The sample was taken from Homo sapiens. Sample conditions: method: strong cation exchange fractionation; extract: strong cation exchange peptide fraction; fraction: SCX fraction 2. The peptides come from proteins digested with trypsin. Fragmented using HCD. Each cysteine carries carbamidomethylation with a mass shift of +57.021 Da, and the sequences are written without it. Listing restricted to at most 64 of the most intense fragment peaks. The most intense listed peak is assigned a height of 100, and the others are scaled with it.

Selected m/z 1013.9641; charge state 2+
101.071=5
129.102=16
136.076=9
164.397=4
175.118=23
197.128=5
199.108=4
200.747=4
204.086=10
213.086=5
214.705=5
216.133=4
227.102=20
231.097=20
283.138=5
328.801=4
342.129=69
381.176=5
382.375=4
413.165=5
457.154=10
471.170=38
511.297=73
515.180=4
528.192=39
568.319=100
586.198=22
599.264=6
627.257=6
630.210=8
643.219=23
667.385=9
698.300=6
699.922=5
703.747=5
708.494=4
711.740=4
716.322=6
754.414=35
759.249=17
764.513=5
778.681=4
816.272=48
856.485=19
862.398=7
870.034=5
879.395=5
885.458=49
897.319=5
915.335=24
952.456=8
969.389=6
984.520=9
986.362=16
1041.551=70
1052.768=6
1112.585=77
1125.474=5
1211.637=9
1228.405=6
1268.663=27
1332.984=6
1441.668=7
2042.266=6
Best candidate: (+42.01)-MDPEDEGVAGVMSVGPPAAR
Confidence: firm, 99%
Alternatives: -
Modifications: acetylation on the N-terminus; Theoretical neutral mass: 2025.9136 Da; Precursor error: +0.0 ppm; Matched intensity: 74%; Bond coverage: 13 of 19
Matched peaks:
101.071=5 = n/a
129.102=16 = n/a
136.076=9 = n/a
164.397=4 = n/a
175.118=23 = y1+
197.128=5 = n/a
199.108=4 = internal PE-CO
200.747=4 = n/a
204.086=10 = n/a
213.086=5 = internal DP
214.705=5 = n/a
216.133=4 = n/a
227.102=20 = internal PE
231.097=20 = n/a
283.138=5 = n/a
328.801=4 = n/a
342.129=69 = internal DPE
381.176=5 = n/a
382.375=4 = n/a
413.165=5 = n/a
457.154=10 = internal DPED
471.170=38 = internal PEDE
511.297=73 = y5+
515.180=4 = b4+
528.192=39 = internal PEDEG
568.319=100 = y6+
586.198=22 = n/a
599.264=6 = n/a
627.257=6 = internal PEDEGV
630.210=8 = b5+
643.219=23 = n/a
667.385=9 = y7+
698.300=6 = n/a
699.922=5 = n/a
703.747=5 = n/a
708.494=4 = n/a
711.740=4 = n/a
716.322=6 = n/a
754.414=35 = y8+
759.249=17 = b6+
764.513=5 = n/a
778.681=4 = n/a
816.272=48 = b7+
856.485=19 = n/a
862.398=7 = n/a
870.034=5 = n/a
879.395=5 = n/a
885.458=49 = y9+
897.319=5 = b8-H2O+
915.335=24 = b8+
952.456=8 = n/a
969.389=6 = n/a
984.520=9 = y10+
986.362=16 = b9+
1041.551=70 = y11+
1052.768=6 = n/a
1112.585=77 = y12+
1125.474=5 = n/a
1211.637=9 = y13+
1228.405=6 = n/a
1268.663=27 = y14+
1332.984=6 = n/a
1441.668=7 = n/a
2042.266=6 = n/a